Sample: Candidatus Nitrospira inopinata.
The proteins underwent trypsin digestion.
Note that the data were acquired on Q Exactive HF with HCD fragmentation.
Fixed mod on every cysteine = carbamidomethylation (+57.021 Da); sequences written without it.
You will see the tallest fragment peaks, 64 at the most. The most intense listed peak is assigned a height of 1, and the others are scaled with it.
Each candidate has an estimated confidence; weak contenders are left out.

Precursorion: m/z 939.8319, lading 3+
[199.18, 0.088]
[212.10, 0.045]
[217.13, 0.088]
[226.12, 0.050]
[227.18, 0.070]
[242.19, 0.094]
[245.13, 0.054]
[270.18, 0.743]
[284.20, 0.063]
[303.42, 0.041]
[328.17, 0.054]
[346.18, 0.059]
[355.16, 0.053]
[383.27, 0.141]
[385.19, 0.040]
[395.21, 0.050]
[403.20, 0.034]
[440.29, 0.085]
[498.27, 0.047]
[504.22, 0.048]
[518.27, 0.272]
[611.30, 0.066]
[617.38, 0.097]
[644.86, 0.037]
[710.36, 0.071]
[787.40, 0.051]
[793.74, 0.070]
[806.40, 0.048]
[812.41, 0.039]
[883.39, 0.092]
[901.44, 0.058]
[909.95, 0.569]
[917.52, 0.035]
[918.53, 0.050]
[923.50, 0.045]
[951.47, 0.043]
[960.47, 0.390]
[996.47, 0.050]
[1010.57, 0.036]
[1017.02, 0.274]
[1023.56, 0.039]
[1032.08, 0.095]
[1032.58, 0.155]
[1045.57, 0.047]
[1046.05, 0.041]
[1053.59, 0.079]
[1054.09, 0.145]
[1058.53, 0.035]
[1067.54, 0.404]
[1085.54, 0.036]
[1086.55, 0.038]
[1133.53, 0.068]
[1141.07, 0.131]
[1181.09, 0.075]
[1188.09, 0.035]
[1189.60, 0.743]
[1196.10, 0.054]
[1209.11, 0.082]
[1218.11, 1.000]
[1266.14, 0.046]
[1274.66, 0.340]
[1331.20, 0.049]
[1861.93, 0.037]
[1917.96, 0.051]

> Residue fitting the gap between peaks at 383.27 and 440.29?
The observed gap, 57.02, agrees with the residue mass of glycine (G), 57.02.

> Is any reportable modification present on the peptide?
Yes, namely carbamylation on the N-terminus.

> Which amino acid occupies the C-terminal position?
Residue: arginine (R).

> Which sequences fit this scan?
(carb)-LILGPFTLTPGFRVEHISYDQTNR (85%) / other (15%)

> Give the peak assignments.
199.18: internal-IL-CO
217.13: internal-PF-CO
227.18: internal-IL
242.19: a2
245.13: internal-PF
270.18: b2
284.20: internal-ILG
328.17: internal-PFT-H2O
346.18: internal-PFT
383.27: b3
403.20: internal-GPFT
440.29: b4
518.27: y4
812.41: y21³⁺
883.39: y7
901.44: y15-NH3²⁺
909.95: y15²⁺
951.47: y16-H2O²⁺
960.47: y16²⁺
1017.02: y17²⁺
1058.53: y18-H2O²⁺
1067.54: y18²⁺
1133.53: y9
1141.07: y19²⁺
1181.09: y20-NH3²⁺
1189.60: y20²⁺
1209.11: y21-H2O²⁺
1218.11: y21²⁺
1266.14: y22-NH3²⁺
1274.66: y22²⁺
1331.20: y23²⁺